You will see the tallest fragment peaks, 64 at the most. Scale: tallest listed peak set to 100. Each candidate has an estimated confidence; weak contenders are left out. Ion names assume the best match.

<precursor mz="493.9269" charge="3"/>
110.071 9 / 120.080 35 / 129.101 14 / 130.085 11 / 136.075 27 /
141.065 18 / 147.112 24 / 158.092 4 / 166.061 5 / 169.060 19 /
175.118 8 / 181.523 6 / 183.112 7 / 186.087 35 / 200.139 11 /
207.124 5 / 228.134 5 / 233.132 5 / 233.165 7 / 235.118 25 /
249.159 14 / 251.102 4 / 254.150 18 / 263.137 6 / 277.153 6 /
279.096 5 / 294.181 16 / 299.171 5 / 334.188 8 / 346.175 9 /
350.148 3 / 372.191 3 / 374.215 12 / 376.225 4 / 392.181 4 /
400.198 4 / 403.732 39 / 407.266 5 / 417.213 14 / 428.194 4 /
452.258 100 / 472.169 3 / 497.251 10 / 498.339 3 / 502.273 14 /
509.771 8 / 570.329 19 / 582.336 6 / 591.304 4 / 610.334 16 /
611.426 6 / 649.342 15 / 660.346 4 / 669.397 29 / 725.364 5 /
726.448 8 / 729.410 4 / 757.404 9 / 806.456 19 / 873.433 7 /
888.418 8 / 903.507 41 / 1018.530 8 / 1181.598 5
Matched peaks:
110.071  imm H
120.080  imm F
129.101  y1-H2O
130.085  y1-NH3
136.075  imm Y
147.112  y1
158.092  a2
169.060  b2-NH3
186.087  b2
200.139  internal NL-CO
207.124  internal PH-CO
228.134  internal NL
235.118  internal PH
251.102  internal YD-CO
263.137  internal VY
277.153  y2-NH3
279.096  internal YD
294.181  y2
299.171  b3
334.188  internal PHV
350.148  internal DPH
376.225  internal VYL
392.181  internal LYD
400.198  internal HVY
403.732  y6^2
407.266  y3
452.258  y7^2
497.251  internal PHVY
509.771  y8^2
570.329  y4
591.304  y9^2
610.334  internal PHVYL
669.397  y5
757.404  internal PHVYLF
806.456  y6
903.507  y7
1018.530  y8
1181.598  y9
ID: ANLYDPHVYLFK [0.99]
Molecular formula: C72H102N16O18 | Theoretical neutral mass: 1478.7558 Da | Error: +2.1 ppm | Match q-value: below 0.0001 | Species: Toxoplasma gondii

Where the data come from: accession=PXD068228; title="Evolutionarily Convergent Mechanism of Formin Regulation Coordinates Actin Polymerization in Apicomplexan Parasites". Species: Toxoplasma gondii ME49. Digest: trypsin. The measurements were made on Orbitrap Eclipse.